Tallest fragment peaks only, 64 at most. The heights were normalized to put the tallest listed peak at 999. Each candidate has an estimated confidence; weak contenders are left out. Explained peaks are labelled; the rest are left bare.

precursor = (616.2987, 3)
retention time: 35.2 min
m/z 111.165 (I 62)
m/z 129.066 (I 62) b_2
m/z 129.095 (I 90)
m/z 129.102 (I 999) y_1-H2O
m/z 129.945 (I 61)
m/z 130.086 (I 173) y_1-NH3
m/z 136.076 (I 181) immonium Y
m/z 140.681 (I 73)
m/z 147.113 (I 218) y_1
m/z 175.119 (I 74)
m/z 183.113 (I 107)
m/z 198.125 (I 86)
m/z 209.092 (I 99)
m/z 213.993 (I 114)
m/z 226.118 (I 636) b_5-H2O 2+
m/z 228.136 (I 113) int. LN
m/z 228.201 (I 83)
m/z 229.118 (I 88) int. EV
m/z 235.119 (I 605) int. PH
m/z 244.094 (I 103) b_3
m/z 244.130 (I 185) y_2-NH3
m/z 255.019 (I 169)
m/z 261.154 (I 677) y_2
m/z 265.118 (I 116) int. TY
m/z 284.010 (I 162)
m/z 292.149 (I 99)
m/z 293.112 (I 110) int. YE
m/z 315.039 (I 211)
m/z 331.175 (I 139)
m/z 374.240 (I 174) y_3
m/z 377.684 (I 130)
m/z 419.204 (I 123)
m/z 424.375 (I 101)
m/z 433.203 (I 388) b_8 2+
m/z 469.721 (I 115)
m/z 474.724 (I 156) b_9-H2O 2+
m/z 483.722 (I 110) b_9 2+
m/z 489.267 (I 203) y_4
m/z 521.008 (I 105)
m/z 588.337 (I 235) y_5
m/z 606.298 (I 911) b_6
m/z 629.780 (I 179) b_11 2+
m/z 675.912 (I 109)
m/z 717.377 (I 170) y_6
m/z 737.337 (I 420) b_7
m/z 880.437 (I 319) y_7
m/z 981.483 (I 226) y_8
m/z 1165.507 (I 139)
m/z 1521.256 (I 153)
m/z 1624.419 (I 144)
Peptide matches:
1. AGDKPHMQTYEVDLNK via the M+1 peak | 90%
Formula: C79H124N22O27S | Calculated mass: 1844.8727 Da | Explained intensity: 74% | Protein match: Succinate dehydrogenase [ubiquinone] iron-sulfur subunit, mitochondrial (SDHB, P21912) | Protein positions: 52-67 | Stretches of unproven order: A1-G2, K4-H6

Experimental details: Source species: Homo sapiens. Protein cleavage by trypsin. Fragment ions were generated by HCD.